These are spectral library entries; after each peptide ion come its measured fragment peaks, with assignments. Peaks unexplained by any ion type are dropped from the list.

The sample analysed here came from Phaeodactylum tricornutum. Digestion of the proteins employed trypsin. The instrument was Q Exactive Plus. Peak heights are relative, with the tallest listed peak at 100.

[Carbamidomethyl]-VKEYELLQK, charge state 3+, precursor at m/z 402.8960
(129.102, 100%) = a1
(86.096, 92%) = immonium L/I
(84.081, 63%) = immonium K-NH3
(136.075, 31%) = immonium Y
(258.142, 24%) = y2-NH3
(84.044, 23%) = immonium E-H2O
(102.055, 22%) = immonium E
(147.112, 18%) = y1
(388.253, 16%) = y3
(257.159, 13%) = y2-H2O
(101.071, 12%) = immonium Q
(130.086, 11%) = y1-NH3
(275.172, 10%) = y2
(242.148, 9%) = internal LQ
(501.336, 9%) = y4
(199.179, 9%) = internal LL-CO
(225.122, 4%) = internal EL-H2O
(285.190, 4%) = b2
(550.245, 3%) = internal KEYE
(293.110, 3%) = internal EY
(414.233, 3%) = b3
(227.174, 3%) = internal LL
(215.137, 3%) = internal EL-CO
(612.371, 3%) = y5-H2O
(422.153, 3%) = internal EYE
(275.102, 2%) = internal EY-H2O
(243.132, 2%) = internal EL
(265.116, 2%) = internal EY-CO
(101.107, 2%) = immonium K
(406.194, 2%) = internal YEL
(194.630, 2%) = y3^2
(793.436, 2%) = y6
(157.096, 2%) = b1
(355.230, 1%) = internal LLQ
(421.205, 1%) = internal KEY
(630.375, 1%) = y5
P(correct): 85%